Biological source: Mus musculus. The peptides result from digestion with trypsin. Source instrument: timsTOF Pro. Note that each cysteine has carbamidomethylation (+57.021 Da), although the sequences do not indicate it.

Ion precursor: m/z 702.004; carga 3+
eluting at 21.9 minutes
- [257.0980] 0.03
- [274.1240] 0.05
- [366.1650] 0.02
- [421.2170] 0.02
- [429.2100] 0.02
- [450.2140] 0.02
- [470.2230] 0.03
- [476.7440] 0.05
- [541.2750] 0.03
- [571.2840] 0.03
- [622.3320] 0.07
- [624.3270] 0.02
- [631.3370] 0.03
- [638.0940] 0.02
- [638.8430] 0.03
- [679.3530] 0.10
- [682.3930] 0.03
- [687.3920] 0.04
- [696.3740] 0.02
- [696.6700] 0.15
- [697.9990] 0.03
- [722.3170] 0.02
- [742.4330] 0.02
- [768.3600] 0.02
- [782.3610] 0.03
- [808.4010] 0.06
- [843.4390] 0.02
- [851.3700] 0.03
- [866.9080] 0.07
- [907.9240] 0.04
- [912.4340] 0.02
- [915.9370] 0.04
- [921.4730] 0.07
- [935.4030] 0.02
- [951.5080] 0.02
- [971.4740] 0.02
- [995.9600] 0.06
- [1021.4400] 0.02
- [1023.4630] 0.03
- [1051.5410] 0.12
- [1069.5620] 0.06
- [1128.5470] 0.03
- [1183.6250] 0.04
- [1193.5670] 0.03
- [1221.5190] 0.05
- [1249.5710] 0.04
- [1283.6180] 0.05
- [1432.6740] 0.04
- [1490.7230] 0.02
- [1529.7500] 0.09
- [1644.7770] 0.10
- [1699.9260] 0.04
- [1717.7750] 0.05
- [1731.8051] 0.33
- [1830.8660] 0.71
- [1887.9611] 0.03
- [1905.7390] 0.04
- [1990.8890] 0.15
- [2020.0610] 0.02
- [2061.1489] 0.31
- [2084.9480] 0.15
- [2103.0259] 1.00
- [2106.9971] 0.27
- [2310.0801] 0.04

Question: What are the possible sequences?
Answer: LCVSDVFKDQGSGFCVTGK (0.99)

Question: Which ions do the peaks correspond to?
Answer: 768.3600 (y7) | 912.4340 (y9) | 1283.6180 (y12) | 1529.7500 (y14) | 1644.7770 (y15) | 1731.8051 (y16) | 1830.8660 (y17) | 915.9370 (y17++) | 1990.8890 (y18) | 995.9600 (y18++) | 274.1240 (b2) | 1249.5710 (b11) | 1023.4630 (y10-NH3) | 429.2100 (KDQG internal)
Probably co-isolated: NSDRTPLVSVLLEGPPHSGK, charge 3, m/z 701.71; its peaks: 622.3320 (y6) | 679.3530 (y7) | 808.4010 (y8) | 1069.5620 (b10)